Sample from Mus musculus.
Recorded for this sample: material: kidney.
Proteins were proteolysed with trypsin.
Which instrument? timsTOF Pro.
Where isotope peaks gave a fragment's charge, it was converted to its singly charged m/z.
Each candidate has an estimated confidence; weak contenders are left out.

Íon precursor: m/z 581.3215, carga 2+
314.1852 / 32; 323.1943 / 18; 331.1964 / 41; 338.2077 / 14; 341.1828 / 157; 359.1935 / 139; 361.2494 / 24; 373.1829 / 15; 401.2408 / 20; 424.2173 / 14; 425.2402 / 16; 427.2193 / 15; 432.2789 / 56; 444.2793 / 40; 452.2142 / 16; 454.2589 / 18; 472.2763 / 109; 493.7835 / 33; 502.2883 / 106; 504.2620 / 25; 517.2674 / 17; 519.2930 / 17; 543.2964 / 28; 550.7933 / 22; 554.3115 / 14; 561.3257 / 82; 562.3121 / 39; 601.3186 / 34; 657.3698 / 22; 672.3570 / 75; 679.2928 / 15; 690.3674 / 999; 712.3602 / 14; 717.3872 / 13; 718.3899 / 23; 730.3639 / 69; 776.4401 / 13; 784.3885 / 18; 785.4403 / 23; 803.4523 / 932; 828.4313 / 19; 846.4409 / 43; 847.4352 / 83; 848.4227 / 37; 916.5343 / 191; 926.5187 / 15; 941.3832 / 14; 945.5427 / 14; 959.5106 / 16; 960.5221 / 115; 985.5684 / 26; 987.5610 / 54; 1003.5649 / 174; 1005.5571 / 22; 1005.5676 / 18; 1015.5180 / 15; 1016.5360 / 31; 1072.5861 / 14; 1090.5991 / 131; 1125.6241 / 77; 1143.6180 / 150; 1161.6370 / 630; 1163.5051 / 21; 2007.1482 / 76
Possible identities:
1) ASSLIEEAK(hib)K - 90%
Share of listed intensity explained: 76%
Bond coverage: 9 of 9
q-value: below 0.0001
From protein: Talin-1 (Tln1, P26039)
Neutral mass: 1160.628 Da
Stretches of unproven order: none
Fragment matches:
314.1852 / 32 "n/a"; 323.1943 / 18 "n/a"; 331.1964 / 41 "a4"; 338.2077 / 14 "n/a"; 341.1828 / 157 "b4-18"; 359.1935 / 139 "b4"; 361.2494 / 24 "y2"; 373.1829 / 15 "n/a"; 401.2408 / 20 "SSLI internal"; 424.2173 / 14 "n/a"; 425.2402 / 16 "n/a"; 427.2193 / 15 "n/a"; 432.2789 / 56 "y3"; 444.2793 / 40 "a5"; 452.2142 / 16 "n/a"; 454.2589 / 18 "n/a"; 472.2763 / 109 "b5"; 493.7835 / 33 "n/a"; 502.2883 / 106 "y8(2+)"; 504.2620 / 25 "n/a"; 517.2674 / 17 "n/a"; 519.2930 / 17 "n/a"; 543.2964 / 28 "n/a"; 550.7933 / 22 "n/a"; 554.3115 / 14 "n/a"; 561.3257 / 82 "y4"; 562.3121 / 39 "n/a"; 601.3186 / 34 "b6"; 657.3698 / 22 "n/a"; 672.3570 / 75 "y5-18"; 679.2928 / 15 "n/a"; 690.3674 / 999 "y5"; 712.3602 / 14 "b7-18"; 717.3872 / 13 "n/a"; 718.3899 / 23 "n/a"; 730.3639 / 69 "b7"; 776.4401 / 13 "n/a"; 784.3885 / 18 "n/a"; 785.4403 / 23 "y6-18"; 803.4523 / 932 "y6"; 828.4313 / 19 "n/a"; 846.4409 / 43 "n/a"; 847.4352 / 83 "n/a"; 848.4227 / 37 "n/a"; 916.5343 / 191 "y7"; 926.5187 / 15 "n/a"; 941.3832 / 14 "n/a"; 945.5427 / 14 "n/a"; 959.5106 / 16 "n/a"; 960.5221 / 115 "n/a"; 985.5684 / 26 "y8-18"; 987.5610 / 54 "n/a"; 1003.5649 / 174 "y8"; 1005.5571 / 22 "n/a"; 1005.5676 / 18 "n/a"; 1015.5180 / 15 "b9"; 1016.5360 / 31 "n/a"; 1072.5861 / 14 "y9-18"; 1090.5991 / 131 "y9"; 1125.6241 / 77 "n/a"; 1143.6180 / 150 "n/a"; 1161.6370 / 630 "precursor"; 1163.5051 / 21 "n/a"; 2007.1482 / 76 "n/a"